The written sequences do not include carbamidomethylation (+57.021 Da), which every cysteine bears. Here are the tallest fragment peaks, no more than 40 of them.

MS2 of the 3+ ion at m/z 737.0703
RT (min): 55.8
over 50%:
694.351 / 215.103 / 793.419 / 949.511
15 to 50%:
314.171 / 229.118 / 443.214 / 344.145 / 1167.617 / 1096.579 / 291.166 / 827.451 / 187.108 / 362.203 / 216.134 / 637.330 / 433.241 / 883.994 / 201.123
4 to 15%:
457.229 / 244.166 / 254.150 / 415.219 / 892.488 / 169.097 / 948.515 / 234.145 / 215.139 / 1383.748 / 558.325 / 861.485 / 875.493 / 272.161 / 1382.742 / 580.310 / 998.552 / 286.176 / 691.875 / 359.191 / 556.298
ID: VDVEIGTLSKAFGVVGGFAAGSK (very high)
Mods: none; Monoisotopic mass: 2208.1790 Da; Error: +4.5 ppm; Share of listed intensity explained: 93%; Bond coverage: 17 of 22; Species: Coprothermobacter proteolyticus; Order not fixed by the main ion series: V1-D2, G6-L8, S9-K10, S22-K23
Fragment assignments:
- 234.145: y2
- 291.166: y3
- 362.203: y4
- 433.241: y5
- 580.310: y6
- 637.330: y7
- 694.351: y8
- 793.419: y9
- 892.488: y10
- 949.511: y11
- 1096.579: y12
- 1167.617: y13
- 1382.742: y15
- 691.875: y15^2
- 883.994: y19^2
- 948.515: y20^2
- 215.103: b2
- 314.171: b3
- 443.214: b4
- 556.298: b5
- 827.451: b8
- 216.134: y2-18
- 187.108: a2
- 286.176: a3
- 415.219: a4
- 201.123: int(LS)
- 215.139: int(TL)
- 229.118: int(VE)
- 254.150: int(IGT-18)
- 272.161: int(IGT)
- 344.145: int(DVE)
- 359.191: int(GTLS)
- 457.229: int(DVEI)
- 1383.748: y15 isotope

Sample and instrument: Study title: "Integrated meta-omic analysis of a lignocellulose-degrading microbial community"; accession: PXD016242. The sample: organism: SEM1b microbial consortium (Ruminiclostridium thermocellum, Coprothermobacter proteolyticus, Methanothermobacter thermautotrophicus and others); material: cells from culture; medium: spruce cellulose medium; time: 23 h. Digest: trypsin. Recorded with HCD fragmentation (instrument: Q Exactive).